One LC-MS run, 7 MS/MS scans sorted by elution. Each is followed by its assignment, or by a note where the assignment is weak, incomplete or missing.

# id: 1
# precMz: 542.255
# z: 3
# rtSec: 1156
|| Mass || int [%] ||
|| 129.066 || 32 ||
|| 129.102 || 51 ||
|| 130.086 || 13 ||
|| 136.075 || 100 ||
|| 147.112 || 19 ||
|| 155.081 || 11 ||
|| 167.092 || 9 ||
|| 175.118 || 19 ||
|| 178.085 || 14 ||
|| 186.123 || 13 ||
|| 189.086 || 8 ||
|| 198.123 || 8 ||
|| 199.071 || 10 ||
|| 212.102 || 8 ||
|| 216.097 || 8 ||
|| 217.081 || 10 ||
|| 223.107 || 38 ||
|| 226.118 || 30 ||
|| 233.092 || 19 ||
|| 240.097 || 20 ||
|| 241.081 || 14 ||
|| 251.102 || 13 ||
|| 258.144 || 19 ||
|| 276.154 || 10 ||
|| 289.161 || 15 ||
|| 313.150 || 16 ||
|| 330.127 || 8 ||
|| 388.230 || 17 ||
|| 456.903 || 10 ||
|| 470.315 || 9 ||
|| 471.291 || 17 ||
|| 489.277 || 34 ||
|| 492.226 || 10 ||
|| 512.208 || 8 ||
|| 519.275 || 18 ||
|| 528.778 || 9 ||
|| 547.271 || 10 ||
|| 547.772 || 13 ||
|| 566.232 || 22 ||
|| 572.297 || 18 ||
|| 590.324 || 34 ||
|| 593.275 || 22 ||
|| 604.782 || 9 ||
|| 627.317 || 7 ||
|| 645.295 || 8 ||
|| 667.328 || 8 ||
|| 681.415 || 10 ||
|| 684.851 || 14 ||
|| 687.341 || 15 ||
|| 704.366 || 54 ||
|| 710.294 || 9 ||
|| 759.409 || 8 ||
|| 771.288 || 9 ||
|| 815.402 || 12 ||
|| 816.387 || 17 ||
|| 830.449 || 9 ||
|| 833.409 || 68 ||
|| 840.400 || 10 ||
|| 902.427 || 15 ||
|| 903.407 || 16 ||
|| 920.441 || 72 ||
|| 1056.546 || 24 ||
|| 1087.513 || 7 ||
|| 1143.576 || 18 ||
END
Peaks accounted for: 147.112 y1 +K, 276.154 y2 +E, 492.226 y4 +SE, 593.275 y5 +T, 547.271 y10++, 604.782 y11++ +D, 129.102 y1-H2O, 130.086 y1-NH3, 258.144 y2-H2O, 512.208 b5-H2O, 771.288 b8-H2O, 547.772 y10++ M+1
Best hit: QATNDSGDKLTSEEK selected as M+2
Probability: 0.90
Molecular formula: C64H107N19O30
Order taken from the database: Q1-N4, S6-L10, S12-E13

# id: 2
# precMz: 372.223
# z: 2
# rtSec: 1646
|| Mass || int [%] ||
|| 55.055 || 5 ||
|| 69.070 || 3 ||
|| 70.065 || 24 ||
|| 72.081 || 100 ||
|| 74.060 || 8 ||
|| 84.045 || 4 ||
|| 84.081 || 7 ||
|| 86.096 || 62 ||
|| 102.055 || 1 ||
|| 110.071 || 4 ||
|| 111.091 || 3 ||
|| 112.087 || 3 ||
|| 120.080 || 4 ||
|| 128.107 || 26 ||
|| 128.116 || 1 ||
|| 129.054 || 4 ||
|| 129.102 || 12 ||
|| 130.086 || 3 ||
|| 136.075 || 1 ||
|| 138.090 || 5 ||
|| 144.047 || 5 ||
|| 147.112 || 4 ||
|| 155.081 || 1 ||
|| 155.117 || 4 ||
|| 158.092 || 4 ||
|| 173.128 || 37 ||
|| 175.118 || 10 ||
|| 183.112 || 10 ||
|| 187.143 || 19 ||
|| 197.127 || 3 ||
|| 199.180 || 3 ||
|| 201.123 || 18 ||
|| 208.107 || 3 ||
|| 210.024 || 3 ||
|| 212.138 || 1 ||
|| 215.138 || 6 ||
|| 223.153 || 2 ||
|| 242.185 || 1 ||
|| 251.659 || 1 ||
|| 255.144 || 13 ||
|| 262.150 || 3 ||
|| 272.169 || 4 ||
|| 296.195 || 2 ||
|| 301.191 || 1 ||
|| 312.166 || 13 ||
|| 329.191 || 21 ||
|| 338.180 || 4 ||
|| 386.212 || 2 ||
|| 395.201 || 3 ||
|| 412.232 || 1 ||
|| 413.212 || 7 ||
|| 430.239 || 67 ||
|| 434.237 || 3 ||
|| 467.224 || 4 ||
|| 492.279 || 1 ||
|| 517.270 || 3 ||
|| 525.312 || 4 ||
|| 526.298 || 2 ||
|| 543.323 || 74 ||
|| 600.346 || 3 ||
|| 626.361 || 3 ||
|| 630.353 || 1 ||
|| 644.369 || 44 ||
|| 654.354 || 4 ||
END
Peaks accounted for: 175.118 y1 +R, 272.169 y2 +P, 329.191 y3 +G, 430.239 y4 +T, 543.323 y5 +I, 644.369 y6 +T, 201.123 b2 +VT, 158.092 y1-NH3, 255.144 y2-NH3, 312.166 y3-NH3, 412.232 y4-H2O, 413.212 y4-NH3, 525.312 y5-H2O, 526.298 y5-NH3, 626.361 y6-H2O, 183.112 b2-H2O, 296.195 b3-H2O, 173.128 a2, 155.081 internal GP, 187.143 internal TI-CO, 197.127 internal TI-H2O, 215.138 internal TI, 70.065 imm. P, 72.081 imm. V, 74.060 imm. T, 86.096 imm. L/I, 112.087 imm. R-NH3
Best hit: VTITGPR
Probability: 0.90
Molecular formula: C32H58N10O10
Order taken from the database: none

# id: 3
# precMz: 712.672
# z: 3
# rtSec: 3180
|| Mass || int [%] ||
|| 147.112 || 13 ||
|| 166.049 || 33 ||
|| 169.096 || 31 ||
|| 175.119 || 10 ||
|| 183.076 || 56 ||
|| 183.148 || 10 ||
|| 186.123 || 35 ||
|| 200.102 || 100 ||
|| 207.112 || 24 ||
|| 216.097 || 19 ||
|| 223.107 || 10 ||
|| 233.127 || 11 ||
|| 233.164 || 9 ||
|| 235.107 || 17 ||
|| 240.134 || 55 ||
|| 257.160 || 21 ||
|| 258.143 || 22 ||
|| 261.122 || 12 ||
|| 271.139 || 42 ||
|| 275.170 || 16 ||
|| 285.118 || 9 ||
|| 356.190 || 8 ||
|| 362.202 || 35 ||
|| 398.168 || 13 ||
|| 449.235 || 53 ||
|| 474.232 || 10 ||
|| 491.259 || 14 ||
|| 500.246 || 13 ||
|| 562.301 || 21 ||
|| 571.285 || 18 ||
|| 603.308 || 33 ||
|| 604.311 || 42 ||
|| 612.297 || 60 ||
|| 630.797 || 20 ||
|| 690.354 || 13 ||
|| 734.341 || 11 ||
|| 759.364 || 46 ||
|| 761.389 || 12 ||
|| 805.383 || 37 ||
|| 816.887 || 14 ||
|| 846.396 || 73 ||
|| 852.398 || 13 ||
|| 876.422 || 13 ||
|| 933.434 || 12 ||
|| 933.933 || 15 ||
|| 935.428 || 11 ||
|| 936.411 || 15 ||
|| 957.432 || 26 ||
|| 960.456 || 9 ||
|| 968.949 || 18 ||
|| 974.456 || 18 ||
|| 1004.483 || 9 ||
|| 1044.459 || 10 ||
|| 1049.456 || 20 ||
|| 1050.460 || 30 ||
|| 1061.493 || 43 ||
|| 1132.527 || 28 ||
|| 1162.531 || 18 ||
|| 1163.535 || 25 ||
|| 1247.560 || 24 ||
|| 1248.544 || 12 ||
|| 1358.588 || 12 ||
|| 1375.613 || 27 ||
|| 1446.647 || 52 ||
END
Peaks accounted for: 147.112 y1 +K, 275.170 y2 +Q, 362.202 y3 +S, 449.235 y4 +S, 612.297 y5 +Y, 759.364 y6 +F, 846.396 y7 +S, 974.456 y8 +Q, 1061.493 y9 +S, 1132.527 y10 +A, 1247.560 y11 +D, 1375.613 y12 +Q, 1446.647 y13 +A, 933.434 y16++ +YAK[Carbamidomethyl], 968.949 y17++ +A, 200.102 b2 +AQ, 271.139 b3 +A, 690.354 b6 +YAK[Carbamidomethyl], 761.389 b7 +A, 1004.483 b9 +QD, 257.160 y2-H2O, 258.143 y2-NH3, 957.432 y8-NH3, 1044.459 y9-NH3, 1358.588 y12-NH3, 183.076 b2-NH3, 207.112 internal AY-CO, 216.097 internal SQ, 235.107 internal AY, 398.168 internal SFY, 491.259 internal AYAK[Carbamidomethyl], 500.246 internal K[Carbamidomethyl]AQD, 933.933 y16++ M+1
Best hit: AQAYAK[Carbamidomethyl]AQDASQSFYSSQK
Probability: 0.70

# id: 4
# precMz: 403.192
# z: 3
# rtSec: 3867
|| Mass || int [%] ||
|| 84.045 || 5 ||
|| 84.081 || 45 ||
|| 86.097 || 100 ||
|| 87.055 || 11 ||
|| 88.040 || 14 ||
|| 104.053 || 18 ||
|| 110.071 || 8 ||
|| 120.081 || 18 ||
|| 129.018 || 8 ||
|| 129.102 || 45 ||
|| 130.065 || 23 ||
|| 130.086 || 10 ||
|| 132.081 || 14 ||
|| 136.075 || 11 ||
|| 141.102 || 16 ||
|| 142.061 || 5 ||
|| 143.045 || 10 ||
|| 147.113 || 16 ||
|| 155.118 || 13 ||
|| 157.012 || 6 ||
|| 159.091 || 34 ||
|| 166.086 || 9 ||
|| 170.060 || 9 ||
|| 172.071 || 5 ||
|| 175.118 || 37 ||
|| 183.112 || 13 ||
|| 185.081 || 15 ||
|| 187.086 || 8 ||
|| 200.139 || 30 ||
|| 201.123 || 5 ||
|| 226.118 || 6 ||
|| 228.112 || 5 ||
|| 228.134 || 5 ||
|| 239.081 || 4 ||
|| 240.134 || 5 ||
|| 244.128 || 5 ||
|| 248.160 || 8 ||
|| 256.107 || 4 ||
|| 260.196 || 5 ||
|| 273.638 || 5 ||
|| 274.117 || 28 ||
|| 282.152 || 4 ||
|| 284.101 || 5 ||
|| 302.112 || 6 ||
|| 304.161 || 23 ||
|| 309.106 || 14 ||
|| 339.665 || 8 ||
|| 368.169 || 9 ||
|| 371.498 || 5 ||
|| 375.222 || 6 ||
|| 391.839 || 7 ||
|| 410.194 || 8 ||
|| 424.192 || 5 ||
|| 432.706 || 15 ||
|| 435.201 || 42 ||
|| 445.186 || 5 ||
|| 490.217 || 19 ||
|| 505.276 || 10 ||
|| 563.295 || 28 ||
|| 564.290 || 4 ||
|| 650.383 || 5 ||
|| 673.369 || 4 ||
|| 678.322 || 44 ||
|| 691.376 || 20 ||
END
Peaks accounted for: 175.118 y1 +R, 304.161 y2 +E, 435.201 y3 +M, 563.295 y4 +K, 282.152 y4++, 678.322 y5 +D, 339.665 y5++, 432.706 y6++ +W, 490.217 y7++ +D, 228.134 b2 +NI, 273.638 y4-NH3++, 424.192 y6-NH3++, 87.055 a1, 200.139 a2, 244.128 internal DK, 274.117 internal DW-CO, 302.112 internal DW, 84.045 imm. E-H2O, 84.081 imm. K-NH3, 86.097 imm. L/I, 88.040 imm. D, 104.053 imm. M, 159.091 imm. W
Best hit: NIDWDKMER selected as M+1
Probability: 0.99
Molecular formula: C51H79N15O17S
Order taken from the database: N1-I2

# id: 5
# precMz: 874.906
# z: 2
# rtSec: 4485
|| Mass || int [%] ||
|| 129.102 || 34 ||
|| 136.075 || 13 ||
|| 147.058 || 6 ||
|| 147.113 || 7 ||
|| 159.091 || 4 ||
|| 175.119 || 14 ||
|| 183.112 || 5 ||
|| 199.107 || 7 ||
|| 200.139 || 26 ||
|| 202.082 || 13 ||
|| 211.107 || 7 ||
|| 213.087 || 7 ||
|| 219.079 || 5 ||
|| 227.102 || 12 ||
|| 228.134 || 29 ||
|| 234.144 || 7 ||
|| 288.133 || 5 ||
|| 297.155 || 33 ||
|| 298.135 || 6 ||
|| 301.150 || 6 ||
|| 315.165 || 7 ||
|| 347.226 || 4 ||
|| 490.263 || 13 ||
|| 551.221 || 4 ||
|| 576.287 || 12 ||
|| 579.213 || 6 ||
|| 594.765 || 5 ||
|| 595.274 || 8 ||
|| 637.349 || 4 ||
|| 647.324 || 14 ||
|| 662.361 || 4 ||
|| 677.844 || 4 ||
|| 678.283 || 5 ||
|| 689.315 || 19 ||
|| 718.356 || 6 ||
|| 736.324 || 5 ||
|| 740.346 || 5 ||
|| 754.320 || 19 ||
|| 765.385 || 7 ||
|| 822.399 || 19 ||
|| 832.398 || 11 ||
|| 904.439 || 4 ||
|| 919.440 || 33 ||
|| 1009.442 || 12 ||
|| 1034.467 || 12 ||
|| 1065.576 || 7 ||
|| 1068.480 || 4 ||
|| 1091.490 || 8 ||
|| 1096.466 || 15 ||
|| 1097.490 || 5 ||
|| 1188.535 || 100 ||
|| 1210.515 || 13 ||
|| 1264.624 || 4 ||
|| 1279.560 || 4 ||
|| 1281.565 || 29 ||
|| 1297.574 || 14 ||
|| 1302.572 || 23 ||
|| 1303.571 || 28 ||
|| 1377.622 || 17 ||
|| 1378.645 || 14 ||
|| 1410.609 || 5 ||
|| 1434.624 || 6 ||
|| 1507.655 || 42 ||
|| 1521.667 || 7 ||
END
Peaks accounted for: 175.119 y1 +R, 576.287 y4 +TNW, 647.324 y5 +A, 718.356 y6 +A, 832.398 y7 +N, 919.440 y8 +S, 1034.467 y9 +D, 1091.490 y10 +G, 1188.535 y11 +P, 594.765 y11++, 1302.572 y12 +N, 228.134 b2 +NL, 315.165 b3 +S, 211.107 b2-NH3, 297.155 b3-H2O, 298.135 b3-NH3, 200.139 a2, 202.082 internal SN, 219.079 internal SM, 159.091 imm. W, 1303.571 y12 M+1
Best hit: NLSMNPGDSNAATNWR selected as M+1
Probability: 0.80
Not ruled out: NLSMN[Deamidated]PGDSNAATNWR (confidence 0.05)
The 1 Da shift has two readings: isotope or deamidation.

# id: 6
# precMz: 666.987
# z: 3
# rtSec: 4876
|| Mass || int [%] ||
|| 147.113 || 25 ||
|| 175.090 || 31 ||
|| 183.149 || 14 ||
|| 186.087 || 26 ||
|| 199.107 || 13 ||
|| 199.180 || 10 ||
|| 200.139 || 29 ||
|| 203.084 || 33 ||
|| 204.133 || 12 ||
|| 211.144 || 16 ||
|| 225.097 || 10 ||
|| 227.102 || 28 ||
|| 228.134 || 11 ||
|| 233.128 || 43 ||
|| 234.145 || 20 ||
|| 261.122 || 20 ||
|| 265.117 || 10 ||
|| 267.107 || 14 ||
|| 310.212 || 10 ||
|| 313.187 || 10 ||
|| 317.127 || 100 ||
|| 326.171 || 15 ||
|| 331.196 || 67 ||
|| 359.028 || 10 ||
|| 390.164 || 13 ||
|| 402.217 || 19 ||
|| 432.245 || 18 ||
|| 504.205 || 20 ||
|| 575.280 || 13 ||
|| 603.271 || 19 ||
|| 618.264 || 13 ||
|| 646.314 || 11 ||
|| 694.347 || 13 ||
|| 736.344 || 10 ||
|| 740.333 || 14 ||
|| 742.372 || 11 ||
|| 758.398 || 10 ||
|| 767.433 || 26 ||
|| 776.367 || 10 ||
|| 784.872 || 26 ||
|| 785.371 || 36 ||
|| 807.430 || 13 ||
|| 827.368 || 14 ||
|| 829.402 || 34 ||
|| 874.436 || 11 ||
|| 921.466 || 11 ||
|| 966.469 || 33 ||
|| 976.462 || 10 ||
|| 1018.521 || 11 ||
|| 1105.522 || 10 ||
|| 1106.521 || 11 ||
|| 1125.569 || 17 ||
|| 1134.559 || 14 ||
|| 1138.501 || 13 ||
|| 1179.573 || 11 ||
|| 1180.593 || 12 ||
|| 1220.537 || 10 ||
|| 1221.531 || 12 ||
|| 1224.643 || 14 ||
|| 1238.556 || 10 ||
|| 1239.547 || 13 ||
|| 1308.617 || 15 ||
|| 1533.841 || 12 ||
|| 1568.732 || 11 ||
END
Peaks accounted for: 147.113 y1 +K, 234.145 y2 +S, 331.196 y3 +P, 432.245 y4 +T, 742.372 y6 +FY, 829.402 y7 +S, 966.469 y8 +H, 1179.573 y10 +NV, 1308.617 y11 +E, 736.344 y12++ +Y, 1568.732 y13 +P, 784.872 y13++, 203.084 b2 +MA, 317.127 b3 +N, 313.187 y3-H2O, 1238.556 b11-H2O, 1239.547 b11-NH3, 175.090 a2, 183.149 internal IP-CO, 186.087 internal AN, 199.107 internal TP, 200.139 internal NI-CO, 211.144 internal IP, 225.097 internal HS, 228.134 internal NI, 233.128 internal PY-CO, 261.122 internal PY, 265.117 internal YT, 390.164 internal PYE, 504.205 internal PYEN, 603.271 internal PYENV, 740.333 internal PYENVH, 785.371 y13++ M+1
Best hit: MANIPYENVHSFYTPSK selected as M+1
Probability: 0.99
Molecular formula: C91H132N22O27S
Order taken from the database: M1-A2, N8-V9, F12-Y13

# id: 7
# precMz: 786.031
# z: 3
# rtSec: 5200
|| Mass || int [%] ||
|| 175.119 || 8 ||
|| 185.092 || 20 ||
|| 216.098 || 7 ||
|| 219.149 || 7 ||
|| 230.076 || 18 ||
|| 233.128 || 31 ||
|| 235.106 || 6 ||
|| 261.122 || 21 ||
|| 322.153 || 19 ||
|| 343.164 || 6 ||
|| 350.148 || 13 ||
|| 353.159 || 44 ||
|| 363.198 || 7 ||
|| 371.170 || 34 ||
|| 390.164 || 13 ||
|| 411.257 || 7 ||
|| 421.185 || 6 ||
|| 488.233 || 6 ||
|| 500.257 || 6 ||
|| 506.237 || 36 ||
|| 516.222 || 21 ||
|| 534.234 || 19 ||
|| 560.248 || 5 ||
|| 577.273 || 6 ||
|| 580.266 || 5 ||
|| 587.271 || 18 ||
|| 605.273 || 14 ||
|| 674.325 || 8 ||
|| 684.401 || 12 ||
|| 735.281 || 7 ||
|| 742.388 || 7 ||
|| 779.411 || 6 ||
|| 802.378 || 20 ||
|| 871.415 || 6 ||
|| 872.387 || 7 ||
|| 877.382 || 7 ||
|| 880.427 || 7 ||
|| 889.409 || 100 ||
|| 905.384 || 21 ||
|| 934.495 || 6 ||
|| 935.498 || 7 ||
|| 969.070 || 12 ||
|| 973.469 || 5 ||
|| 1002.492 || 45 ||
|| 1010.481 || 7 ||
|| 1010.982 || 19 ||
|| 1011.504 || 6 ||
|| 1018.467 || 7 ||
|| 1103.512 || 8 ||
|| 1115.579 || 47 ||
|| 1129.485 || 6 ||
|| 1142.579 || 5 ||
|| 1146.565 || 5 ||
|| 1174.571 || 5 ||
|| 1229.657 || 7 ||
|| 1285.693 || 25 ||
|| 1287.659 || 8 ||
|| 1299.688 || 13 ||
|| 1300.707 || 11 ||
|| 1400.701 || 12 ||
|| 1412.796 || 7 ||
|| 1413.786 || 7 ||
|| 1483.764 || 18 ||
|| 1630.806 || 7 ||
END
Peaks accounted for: 175.119 y1 +R, 363.198 y3 +ST, 500.257 y4 +H, 802.378 y7 +SQS, 889.409 y8 +S, 1002.492 y9 +I, 1115.579 y10 +L, 1285.693 y12 +GI, 1400.701 y13 +D, 1630.806 y15 +TE, 880.427 y16++ +E, 1010.481 y18++ +PY, 872.387 y8-NH3, 390.164 internal PYE, 735.281 internal PYETED, 1010.982 y18++ M+1
Best hit: DGYPYETEDGILISSQSHSTR selected as M+1
Probability: 0.99
Molecular formula: C100H151N27O39
Order taken from the database: D1-Y3, P4-Y5, T7-E8, G10-I11, S15-S17, S19-T20

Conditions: Taxon: Mytilus edulis. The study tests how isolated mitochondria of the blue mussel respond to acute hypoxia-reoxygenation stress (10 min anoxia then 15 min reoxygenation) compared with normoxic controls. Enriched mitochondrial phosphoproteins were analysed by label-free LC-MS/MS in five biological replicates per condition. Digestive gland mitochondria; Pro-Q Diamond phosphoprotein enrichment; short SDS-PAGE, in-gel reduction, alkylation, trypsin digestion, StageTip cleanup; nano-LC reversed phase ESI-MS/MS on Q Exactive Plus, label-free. The peptides come from proteins digested with trypsin.